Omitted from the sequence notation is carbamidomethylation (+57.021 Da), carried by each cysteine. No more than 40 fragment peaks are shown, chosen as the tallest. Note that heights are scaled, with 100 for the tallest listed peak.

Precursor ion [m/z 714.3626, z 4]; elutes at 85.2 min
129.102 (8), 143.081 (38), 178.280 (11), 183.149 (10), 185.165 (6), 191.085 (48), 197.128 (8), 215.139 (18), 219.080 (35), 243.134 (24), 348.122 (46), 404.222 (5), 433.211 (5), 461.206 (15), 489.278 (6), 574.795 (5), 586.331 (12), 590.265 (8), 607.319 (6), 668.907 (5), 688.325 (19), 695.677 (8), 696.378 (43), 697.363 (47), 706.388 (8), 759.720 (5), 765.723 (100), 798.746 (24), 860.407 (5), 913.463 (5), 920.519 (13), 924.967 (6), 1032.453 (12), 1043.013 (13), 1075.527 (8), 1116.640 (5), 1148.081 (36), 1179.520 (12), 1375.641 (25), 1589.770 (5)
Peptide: SMEIVPIGTTHVTLPVFGDHFEWNK [90%]
Molecular formula: C132H196N32O37S; Monoisotopic mass: 2853.4160 Da; Mass error: +1.9 ppm; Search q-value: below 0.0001; From protein: Oxysterol-binding protein-related protein 3 (OSBPL3, Q9H4L5); Position in protein: 661-685; Protein's organism: Homo sapiens; Measured neutral mass: 2853.421 Da; Residues whose order the peaks leave open: S1-M2, P6-I7, G8-T10, H11-V12, T13-L14, P15-V16, G18-D19, H20-K25
Matched peaks:
129.102 8 y1-H2O
143.081 38 ?
178.280 11 ?
183.149 10 ?
185.165 6 ?
191.085 48 a2
197.128 8 int VP
215.139 18 int TL
219.080 35 b2
243.134 24 int EI
348.122 46 b3
404.222 5 ?
433.211 5 a4
461.206 15 b4
489.278 6 ?
574.795 5 b11-H2O^2+
586.331 12 ?
590.265 8 y9^2+
607.319 6 int PIGTTH
668.907 5 ?
688.325 19 y11^2+
695.677 8 y18^3+
696.378 43 ?
697.363 47 ?
706.388 8 ?
759.720 5 ?
765.723 100 y20^3+
798.746 24 y21^3+
860.407 5 y6
913.463 5 y15^2+
920.519 13 ?
924.967 6 ?
1032.453 12 y8
1043.013 13 y18^2+
1075.527 8 ?
1116.640 5 ?
1148.081 36 y20^2+
1179.520 12 y9
1375.641 25 y11
1589.770 5 y13

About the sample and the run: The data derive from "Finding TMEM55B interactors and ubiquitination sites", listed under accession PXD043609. Sample species: Homo sapiens. The proteins underwent trypsin digestion. The peptide ions were fragmented by HCD; the mass spectrometer was Orbitrap Fusion Lumos.